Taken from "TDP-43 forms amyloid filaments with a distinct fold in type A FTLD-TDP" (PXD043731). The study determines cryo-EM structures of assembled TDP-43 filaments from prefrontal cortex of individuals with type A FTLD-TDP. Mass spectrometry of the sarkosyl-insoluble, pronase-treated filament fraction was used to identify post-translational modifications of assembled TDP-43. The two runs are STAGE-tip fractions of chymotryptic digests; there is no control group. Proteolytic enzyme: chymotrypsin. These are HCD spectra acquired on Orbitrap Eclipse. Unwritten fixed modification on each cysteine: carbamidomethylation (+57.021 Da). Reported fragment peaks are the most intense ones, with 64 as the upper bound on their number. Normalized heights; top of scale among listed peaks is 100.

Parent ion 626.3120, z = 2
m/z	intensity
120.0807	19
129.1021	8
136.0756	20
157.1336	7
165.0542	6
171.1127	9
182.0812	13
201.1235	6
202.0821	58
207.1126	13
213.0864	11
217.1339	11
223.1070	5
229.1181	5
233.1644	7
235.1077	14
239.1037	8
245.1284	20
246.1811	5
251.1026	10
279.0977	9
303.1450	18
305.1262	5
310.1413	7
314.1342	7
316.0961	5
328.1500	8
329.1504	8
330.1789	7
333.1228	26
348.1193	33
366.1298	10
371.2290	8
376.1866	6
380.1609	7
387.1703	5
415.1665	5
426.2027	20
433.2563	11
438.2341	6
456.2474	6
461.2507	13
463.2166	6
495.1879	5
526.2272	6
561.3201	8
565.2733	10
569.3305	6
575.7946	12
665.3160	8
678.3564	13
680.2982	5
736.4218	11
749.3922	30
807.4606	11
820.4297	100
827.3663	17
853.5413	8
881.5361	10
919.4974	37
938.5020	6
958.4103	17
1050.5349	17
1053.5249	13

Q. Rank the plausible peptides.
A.
- SNMVAALREGGF, confident

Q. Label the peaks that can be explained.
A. 223.1070: y2, 565.2733: y5, 678.3564: y6, 749.3922: y7, 820.4297: y8, 919.4974: y9, 1050.5349: y10, 202.0821: b2, 333.1228: b3, 316.0961: b3-NH3, 415.1665: b4-NH3, 305.1262: a3, 120.0807: imm F